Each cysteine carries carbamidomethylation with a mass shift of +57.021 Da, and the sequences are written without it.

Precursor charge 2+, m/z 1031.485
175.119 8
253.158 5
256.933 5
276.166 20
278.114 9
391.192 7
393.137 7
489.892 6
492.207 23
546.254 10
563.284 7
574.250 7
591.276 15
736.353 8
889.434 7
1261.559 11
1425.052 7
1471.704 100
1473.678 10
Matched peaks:
m/z 175.119: y1 +R
m/z 276.166: y2 +T
m/z 391.192: y3 +D
m/z 889.434: y8
m/z 1261.559: y11 +DEQ
m/z 1471.704: y13 +PL
m/z 736.353: y13^2+
m/z 492.207: b4
m/z 591.276: b5 +V
m/z 574.250: b5-NH3
m/z 563.284: a5
m/z 278.114: YN internal
m/z 393.137: DYN internal
Peptide: VDYNVPLDEQGNIVDDTR
Reliability: probable, 90%
Mods: none | Calculated mass: 2060.9651 Da | Share of listed intensity explained: 84% | Bonds covered: 7 of 17 | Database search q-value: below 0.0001 | Protein match: Phosphoglycerate kinase (pgk, O66519) | Residues: 21-38 | Taxon: Aquifex aeolicus | Observed mass: 2060.955 Da

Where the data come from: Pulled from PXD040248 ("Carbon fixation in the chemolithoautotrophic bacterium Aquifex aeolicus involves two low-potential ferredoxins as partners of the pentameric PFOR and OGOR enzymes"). Derived from Aquifex aeolicus. Sample conditions: strain: VF5; material: cells; medium: SME mineral medium with thiosulfate under H2/CO2; time: late exponential phase; extract: total protein extract (5% SDS), S-Trap digestion. Digestion was done with trypsin. MS instrument: Q Exactive | fragmentation: HCD.